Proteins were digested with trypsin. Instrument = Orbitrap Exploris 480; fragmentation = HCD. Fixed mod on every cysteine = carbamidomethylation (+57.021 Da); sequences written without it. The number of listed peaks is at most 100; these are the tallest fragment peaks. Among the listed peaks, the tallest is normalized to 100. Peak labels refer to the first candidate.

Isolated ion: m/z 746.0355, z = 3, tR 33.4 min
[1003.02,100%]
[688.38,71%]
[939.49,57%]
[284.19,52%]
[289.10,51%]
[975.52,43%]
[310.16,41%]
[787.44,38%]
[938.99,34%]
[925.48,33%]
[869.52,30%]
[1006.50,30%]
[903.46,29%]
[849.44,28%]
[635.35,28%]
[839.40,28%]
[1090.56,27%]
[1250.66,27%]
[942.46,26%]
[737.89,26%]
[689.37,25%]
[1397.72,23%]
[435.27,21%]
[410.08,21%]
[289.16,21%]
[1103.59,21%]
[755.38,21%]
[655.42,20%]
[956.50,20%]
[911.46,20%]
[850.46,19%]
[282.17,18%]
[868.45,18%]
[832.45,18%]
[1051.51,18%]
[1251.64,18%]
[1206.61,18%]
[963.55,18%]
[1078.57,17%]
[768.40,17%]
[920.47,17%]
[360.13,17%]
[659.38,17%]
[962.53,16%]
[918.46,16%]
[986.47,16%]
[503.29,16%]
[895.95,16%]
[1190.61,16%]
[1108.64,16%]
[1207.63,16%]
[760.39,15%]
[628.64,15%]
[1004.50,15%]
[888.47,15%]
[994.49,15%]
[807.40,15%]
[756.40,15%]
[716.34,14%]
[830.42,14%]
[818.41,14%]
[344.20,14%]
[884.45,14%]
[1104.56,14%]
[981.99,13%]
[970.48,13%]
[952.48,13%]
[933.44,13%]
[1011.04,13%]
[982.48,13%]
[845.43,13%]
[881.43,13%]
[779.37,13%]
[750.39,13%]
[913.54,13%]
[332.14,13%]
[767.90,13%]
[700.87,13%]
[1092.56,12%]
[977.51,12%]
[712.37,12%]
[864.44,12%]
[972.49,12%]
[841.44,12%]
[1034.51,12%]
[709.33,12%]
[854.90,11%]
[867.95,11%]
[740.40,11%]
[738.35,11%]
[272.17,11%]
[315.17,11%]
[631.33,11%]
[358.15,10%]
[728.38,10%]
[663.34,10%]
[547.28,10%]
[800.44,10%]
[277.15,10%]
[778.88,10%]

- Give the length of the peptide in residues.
  It has 21 residues.

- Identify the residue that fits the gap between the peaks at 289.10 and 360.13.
  A difference of 71.03 is observed; it matches alanine (A), residue mass 71.04.

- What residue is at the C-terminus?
  Arginine, R.

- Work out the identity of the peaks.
  y2 +NR at 289.16; y4 +TL at 503.29; y6 +GQ at 688.38; y7 +V at 787.44; y9 +ST at 975.52; y10 +Q at 1103.59; y11 +F at 1250.66; y12 +F at 1397.72; y13++ +H at 767.90; y14++ +T at 818.41; y15++ +V at 867.95; y16++ +A at 903.46; y17++ +A at 938.99; y19++ +GA at 1003.02; b3 +ACG at 289.10; b4 +A at 360.13; b10 at 986.47; y19-NH3++ at 994.49; b14-H2O++ at 716.34; a4 at 332.14; y13++ iso1 at 768.40; y15++ iso1 at 868.45; y17++ iso1 at 939.49

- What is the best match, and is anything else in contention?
  ACGAAAVTHFFQSTVGQTLNR
ID confidence: confident, 99%
Other contenders: none found

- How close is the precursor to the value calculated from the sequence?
  Error in ppm: -0.4 (calculated m/z 746.0358).

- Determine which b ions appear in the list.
  b3, b4 and b10.